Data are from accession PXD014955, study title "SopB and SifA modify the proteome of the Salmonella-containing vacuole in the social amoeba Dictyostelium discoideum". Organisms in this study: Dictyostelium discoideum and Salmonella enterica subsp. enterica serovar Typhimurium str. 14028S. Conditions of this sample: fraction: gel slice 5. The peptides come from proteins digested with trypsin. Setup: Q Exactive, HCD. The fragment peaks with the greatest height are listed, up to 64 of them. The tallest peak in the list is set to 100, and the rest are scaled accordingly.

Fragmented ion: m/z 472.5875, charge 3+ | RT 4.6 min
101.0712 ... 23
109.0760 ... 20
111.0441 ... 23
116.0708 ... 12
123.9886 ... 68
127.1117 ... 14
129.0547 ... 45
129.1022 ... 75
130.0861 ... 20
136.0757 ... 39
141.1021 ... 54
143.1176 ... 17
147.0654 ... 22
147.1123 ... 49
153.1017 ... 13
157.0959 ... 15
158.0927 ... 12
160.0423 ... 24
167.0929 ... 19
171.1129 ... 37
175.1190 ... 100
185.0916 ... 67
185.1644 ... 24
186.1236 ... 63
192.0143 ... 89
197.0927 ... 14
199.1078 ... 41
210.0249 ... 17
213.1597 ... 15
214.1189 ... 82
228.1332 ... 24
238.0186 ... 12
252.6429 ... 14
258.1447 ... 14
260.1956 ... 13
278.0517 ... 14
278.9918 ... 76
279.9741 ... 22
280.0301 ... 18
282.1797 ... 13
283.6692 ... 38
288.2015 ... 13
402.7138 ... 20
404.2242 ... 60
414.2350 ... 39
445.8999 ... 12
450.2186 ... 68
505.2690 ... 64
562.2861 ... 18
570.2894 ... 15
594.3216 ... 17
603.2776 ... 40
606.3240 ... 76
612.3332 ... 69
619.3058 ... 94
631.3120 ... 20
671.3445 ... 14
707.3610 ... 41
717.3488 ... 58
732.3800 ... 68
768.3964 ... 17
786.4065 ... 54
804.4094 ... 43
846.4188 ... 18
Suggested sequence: KVE(cam)PTPTTTTQR [less likely, 35%]; alternatively (cam)-KVEPTPTTTTQR [less likely, 35%]; alternatively K(cam)VEPTPTTTTQR [less likely, 15%]
Measured neutral mass: 1414.741 Da
Fragment matches, taking the likeliest candidate:
m/z 175.1190: y1
m/z 404.2242: y3
m/z 505.2690: y4
m/z 606.3240: y5
m/z 707.3610: y6
m/z 804.4094: y7
m/z 402.7138: y7++
m/z 414.2350: b3
m/z 612.3332: b5
m/z 158.0927: y1-NH3
m/z 786.4065: y7-H2O
m/z 199.1078: b3-NH3++
m/z 594.3216: b5-H2O
m/z 101.0712: imm. Q